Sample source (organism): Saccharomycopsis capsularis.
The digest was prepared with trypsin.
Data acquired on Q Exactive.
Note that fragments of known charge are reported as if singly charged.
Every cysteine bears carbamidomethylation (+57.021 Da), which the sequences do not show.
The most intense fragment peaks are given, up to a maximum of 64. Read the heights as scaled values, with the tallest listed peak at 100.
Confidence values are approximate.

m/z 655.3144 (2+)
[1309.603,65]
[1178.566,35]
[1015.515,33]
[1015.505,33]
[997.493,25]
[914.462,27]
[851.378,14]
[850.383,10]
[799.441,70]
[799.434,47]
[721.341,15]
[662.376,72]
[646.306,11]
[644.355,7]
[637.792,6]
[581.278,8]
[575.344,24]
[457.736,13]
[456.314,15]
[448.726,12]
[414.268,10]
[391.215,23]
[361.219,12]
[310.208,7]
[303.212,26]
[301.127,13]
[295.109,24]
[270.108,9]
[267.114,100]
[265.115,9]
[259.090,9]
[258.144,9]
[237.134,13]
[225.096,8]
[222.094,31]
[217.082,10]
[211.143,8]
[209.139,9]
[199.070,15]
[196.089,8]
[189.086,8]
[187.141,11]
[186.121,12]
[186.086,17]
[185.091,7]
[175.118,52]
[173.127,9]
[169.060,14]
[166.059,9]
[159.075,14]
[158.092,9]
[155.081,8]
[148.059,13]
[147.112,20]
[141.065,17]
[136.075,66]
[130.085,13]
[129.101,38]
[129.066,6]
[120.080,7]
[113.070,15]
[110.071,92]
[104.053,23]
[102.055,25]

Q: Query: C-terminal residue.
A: Residue: arginine (R).

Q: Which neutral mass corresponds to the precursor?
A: The expression (m/z − 1.00728) × 2 evaluates to 1308.614 Da.

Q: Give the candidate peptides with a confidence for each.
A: MYTDHSTLSVR
ID confidence: 99%
Other candidates: none found

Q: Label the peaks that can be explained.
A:
- M immonium, 104.053
- H immonium, 110.071
- Y immonium, 136.075
- y1-NH3, 158.092
- y1, 175.118
- int(ST), 189.086
- int(TD-H2O), 199.070
- int(TD), 217.082
- int(HS), 225.096
- int(YT), 265.115
- a2, 267.114
- b2, 295.109
- y3, 361.219
- y7-H2O(2+), 391.215
- y8-H2O(2+), 448.726
- y8(2+), 457.736
- y5, 575.344
- y10-NH3(2+), 581.278
- precursor-H2O(2+), 646.306
- y6, 662.376
- y7, 799.441
- y8, 914.462
- y9-H2O, 997.493
- y9, 1015.515
- y10, 1178.566

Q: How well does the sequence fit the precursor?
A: Taking 655.3139 as the calculated m/z, the error equals +0.8 ppm.

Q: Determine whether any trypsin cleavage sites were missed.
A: None.

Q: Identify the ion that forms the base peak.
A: It is a2 at m/z 267.114: the first 2 residues (MY), charge 1+, minus CO.

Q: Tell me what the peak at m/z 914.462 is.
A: m/z 914.462 represents y8, namely the last 8 residues (DHSTLSVR), charge 1+.